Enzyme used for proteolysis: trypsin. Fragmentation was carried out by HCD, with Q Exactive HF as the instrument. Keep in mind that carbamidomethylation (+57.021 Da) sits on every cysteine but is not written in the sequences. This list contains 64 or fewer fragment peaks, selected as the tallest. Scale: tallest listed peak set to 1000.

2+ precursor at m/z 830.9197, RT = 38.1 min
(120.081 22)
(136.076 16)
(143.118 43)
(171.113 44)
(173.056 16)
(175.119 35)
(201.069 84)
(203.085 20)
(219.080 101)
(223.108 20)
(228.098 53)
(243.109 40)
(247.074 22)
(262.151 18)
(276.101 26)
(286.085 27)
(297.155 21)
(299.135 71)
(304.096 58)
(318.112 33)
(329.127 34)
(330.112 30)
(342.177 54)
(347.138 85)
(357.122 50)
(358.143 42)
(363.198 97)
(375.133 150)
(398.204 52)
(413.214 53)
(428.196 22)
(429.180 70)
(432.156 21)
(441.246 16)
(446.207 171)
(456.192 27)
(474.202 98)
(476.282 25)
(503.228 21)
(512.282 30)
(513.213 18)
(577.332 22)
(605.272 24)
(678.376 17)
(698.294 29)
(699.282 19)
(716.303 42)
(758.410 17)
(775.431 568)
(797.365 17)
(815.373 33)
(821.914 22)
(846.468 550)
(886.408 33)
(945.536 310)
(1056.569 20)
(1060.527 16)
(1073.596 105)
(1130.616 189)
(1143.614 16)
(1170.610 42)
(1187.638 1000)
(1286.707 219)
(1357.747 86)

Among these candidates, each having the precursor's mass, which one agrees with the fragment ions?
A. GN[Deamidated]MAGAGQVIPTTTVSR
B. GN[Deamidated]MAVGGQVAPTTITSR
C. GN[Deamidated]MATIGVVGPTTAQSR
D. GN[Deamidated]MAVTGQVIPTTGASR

The answer is GN[Deamidated]MAVGGQVAPTTITSR, option B.

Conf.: 98%
Ion assignments: 175.119: y1; 262.151: y2; 363.198: y3; 476.282: y4; 577.332: y5; 678.376: y6; 775.431: y7; 846.468: y8; 945.536: y9; 1073.596: y10; 1130.616: y11; 1187.638: y12; 1286.707: y13; 1357.747: y14; 173.056: b2; 304.096: b3; 375.133: b4; 474.202: b5; 716.303: b8; 815.373: b9; 886.408: b10; 758.410: y7-NH3; 1056.569: y10-NH3; 1170.610: y12-NH3; 286.085: b3-H2O; 357.122: b4-H2O; 456.192: b5-H2O; 513.213: b6-H2O; 698.294: b8-H2O; 699.282: b8-NH3; 797.365: b9-H2O; 276.101: a3; 347.138: a4; 446.207: a5; 821.914: p-H2O^2; 143.118: internal AV-CO; 171.113: internal AV; 203.085: internal MA; 219.080: internal N[Deamidated]M-CO; 243.109: internal GGQ; 247.074: internal N[Deamidated]M; 318.112: internal N[Deamidated]MA; 342.177: internal VGGQ